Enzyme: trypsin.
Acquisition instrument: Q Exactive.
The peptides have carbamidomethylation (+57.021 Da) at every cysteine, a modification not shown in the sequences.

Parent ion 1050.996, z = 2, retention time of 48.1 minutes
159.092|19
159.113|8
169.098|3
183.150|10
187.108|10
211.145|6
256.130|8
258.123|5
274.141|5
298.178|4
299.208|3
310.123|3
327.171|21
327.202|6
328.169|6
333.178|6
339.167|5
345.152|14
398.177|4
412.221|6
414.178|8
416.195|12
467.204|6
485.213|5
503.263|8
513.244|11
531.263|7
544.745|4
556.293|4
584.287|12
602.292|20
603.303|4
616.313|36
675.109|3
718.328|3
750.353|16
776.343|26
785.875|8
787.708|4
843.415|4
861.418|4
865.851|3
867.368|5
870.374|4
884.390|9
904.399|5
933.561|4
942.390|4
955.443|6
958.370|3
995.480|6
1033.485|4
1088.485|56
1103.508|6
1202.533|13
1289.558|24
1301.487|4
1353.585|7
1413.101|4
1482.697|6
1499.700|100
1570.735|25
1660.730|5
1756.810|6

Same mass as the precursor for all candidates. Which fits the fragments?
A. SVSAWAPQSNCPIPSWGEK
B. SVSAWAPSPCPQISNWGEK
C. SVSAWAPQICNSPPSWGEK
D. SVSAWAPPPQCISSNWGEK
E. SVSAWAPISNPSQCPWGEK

Option E: SVSAWAPISNPSQCPWGEK.

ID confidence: 99%
Assigned peaks: y13 (1499.700) | y9 (1088.485) | y5 (616.313) | y6 (776.343) | y14 (1570.735) | y11 (1289.558) | b4-H2O (327.171) | b6 (602.292) | immonium W (159.092) | y13(2+) (750.353) | y10 (1202.533) | int(SAWA) (416.195) | b6-H2O (584.287) | b5-H2O (513.244) | b2 (187.108) | int(PI-CO) (183.150) | a5 (503.263) | b3-H2O (256.130) | y14(2+) (785.875) | a2 (159.113) | b5 (531.263) | int(PI) (211.145) | int(PISN) (412.221) | y15 (1756.810) | y3 (333.178) | int(AW) (258.123) | b3 (274.141) | y7 (904.399) | int(PIS) (298.178) | y9(2+) (544.745) | b2-H2O (169.098)